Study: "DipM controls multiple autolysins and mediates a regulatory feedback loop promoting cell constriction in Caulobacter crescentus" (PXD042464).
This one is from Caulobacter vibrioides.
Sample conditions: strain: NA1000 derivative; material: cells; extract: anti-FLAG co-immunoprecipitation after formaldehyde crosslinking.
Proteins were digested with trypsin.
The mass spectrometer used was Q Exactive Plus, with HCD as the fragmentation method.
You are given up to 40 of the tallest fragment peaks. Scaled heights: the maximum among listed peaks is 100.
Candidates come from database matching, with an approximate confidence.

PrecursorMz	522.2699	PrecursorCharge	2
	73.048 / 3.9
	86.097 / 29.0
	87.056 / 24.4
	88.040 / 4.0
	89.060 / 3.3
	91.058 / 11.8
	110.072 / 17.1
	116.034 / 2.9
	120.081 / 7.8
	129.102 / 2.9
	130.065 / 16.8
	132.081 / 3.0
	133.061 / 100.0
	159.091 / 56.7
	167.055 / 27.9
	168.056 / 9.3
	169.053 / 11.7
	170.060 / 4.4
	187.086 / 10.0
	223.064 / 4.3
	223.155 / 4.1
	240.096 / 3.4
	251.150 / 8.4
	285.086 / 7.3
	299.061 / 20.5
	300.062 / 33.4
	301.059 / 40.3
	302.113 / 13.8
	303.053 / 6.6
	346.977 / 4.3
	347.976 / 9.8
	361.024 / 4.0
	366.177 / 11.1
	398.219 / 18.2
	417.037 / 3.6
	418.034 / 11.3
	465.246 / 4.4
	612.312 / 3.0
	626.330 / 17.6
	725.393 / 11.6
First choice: LFHLDVWN, 95%
Modifications: none; Chemical formula: C51H70N12O12; Monoisotopic mass: 1042.5236 Da; Intensity explained: 56%; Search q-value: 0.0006; Protein's organism: Caulobacter vibrioides; Precursor neutral mass: 1042.525 Da
Explained peaks:
	73.048 / 3.9 [n/a]
	86.097 / 29.0 [immonium L/I]
	87.056 / 24.4 [immonium N]
	88.040 / 4.0 [immonium D]
	89.060 / 3.3 [n/a]
	91.058 / 11.8 [n/a]
	110.072 / 17.1 [immonium H]
	116.034 / 2.9 [y1-NH3]
	120.081 / 7.8 [immonium F]
	129.102 / 2.9 [n/a]
	130.065 / 16.8 [n/a]
	132.081 / 3.0 [n/a]
	133.061 / 100.0 [y1]
	159.091 / 56.7 [immonium W]
	167.055 / 27.9 [n/a]
	168.056 / 9.3 [n/a]
	169.053 / 11.7 [n/a]
	170.060 / 4.4 [n/a]
	187.086 / 10.0 [n/a]
	223.064 / 4.3 [n/a]
	223.155 / 4.1 [HL-CO internal]
	240.096 / 3.4 [n/a]
	251.150 / 8.4 [HL internal]
	285.086 / 7.3 [n/a]
	299.061 / 20.5 [n/a]
	300.062 / 33.4 [n/a]
	301.059 / 40.3 [n/a]
	302.113 / 13.8 [y2-NH3]
	303.053 / 6.6 [n/a]
	346.977 / 4.3 [n/a]
	347.976 / 9.8 [n/a]
	361.024 / 4.0 [n/a]
	366.177 / 11.1 [HLD internal]
	398.219 / 18.2 [b3]
	417.037 / 3.6 [n/a]
	418.034 / 11.3 [n/a]
	465.246 / 4.4 [HLDV internal]
	612.312 / 3.0 [n/a]
	626.330 / 17.6 [b5]
	725.393 / 11.6 [b6]